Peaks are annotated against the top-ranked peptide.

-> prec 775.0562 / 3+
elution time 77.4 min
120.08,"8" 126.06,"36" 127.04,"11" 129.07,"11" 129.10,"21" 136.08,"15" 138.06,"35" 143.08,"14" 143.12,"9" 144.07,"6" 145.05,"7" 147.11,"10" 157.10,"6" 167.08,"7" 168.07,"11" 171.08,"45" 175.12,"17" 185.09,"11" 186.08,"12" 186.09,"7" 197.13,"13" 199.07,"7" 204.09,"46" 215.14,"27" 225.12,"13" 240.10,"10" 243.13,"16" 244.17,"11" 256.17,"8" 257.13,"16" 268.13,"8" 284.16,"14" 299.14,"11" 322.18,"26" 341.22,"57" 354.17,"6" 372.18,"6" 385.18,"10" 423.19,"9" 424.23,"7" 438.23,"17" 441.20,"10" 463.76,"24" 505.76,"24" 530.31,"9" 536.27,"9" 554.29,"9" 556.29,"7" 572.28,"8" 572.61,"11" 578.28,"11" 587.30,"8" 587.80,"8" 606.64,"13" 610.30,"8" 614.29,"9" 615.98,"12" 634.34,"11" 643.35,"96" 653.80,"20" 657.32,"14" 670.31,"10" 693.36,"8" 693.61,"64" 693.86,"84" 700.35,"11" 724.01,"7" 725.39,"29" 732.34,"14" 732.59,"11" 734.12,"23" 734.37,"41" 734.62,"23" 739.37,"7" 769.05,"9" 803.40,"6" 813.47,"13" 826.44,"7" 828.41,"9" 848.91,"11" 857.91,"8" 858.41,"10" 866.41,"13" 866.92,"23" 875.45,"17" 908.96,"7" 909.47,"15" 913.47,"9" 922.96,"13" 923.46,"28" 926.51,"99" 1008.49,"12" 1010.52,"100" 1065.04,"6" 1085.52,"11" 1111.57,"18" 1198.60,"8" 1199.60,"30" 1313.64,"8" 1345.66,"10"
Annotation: 147.11 y1 +K | 244.17 y2 +P | 341.22 y3 +P | 725.39 y7 | 826.44 y8 +T | 913.47 y9 +S | 1010.52 y10 +P | 505.76 y10²⁺ | 1111.57 y11 +T | 556.29 y11²⁺ | 243.13 b2 +EL | 372.18 b3 +E | 700.35 b6 +SLQ | 828.41 b8 +GA | 1313.64 b12 | 129.10 y1-H2O | 803.40 y16-H2O²⁺ | 225.12 b2-H2O | 354.17 b3-H2O | 441.20 b4-H2O | 554.29 b5-H2O | 739.37 b7-H2O | 215.14 a2 | 769.05 precursor-H2O³⁺ | 257.13 internal QGA
Rank 1: ELESLQGAQQQTPSTPSAEPPK
Match probability: 99%
Other possibilities: none close
PTMs: none
Monoisotopic mass: 2322.1339 Da
Explained intensity: 25%
Precursor neutral mass: 2322.147 Da
Order taken from the database: E1-L2, S4-Q6, G7-A8, P16-E19

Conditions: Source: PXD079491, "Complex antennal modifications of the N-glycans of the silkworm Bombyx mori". Source organism: Bombyx mori. The study characterises the N-glycome and N-glycoproteome of the silkworm Bombyx mori larvae and pupae, including virus-susceptible and virus-resistant strains, and finds glucuronylated and phosphorylcholine-modified glycans. The deposited run is a HILIC-enriched tryptic glycopeptide sample used to identify which proteins carry these glycans. The digestion used trypsin. Which instrument and fragmentation? Q Exactive HF and HCD.